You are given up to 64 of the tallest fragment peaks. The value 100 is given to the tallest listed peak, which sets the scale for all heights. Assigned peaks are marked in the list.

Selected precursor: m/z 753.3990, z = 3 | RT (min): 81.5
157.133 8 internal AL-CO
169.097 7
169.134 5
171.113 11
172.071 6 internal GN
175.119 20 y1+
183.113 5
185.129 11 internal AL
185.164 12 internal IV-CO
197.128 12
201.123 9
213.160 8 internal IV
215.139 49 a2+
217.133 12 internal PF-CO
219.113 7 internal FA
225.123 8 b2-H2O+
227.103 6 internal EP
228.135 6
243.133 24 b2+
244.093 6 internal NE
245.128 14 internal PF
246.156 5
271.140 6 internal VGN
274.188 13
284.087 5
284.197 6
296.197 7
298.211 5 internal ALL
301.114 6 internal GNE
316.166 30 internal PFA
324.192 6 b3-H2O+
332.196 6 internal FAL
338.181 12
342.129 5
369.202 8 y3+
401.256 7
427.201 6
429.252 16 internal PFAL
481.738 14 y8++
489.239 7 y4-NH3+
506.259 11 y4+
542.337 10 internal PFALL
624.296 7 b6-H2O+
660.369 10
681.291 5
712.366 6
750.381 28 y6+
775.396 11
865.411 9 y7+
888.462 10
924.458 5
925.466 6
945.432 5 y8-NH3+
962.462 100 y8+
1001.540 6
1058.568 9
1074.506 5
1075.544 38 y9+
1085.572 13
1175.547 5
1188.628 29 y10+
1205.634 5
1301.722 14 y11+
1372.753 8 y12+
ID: EIVGNEPFALLLPDMLHHGR [50%]; or EIVGNEPFALLLPDMIHHGR [50%]
Mass alone cannot separate the I and L versions.

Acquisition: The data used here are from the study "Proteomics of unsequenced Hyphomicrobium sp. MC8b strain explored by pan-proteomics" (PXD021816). Taxonomy: Hyphomicrobium sp. MC8b. Sample conditions: strain: MC8b; material: cells; medium: mineral minimal medium; time: exponential phase; genome: PRJEB40967. Protease used: trypsin. Instrument for these spectra: Q Exactive HF.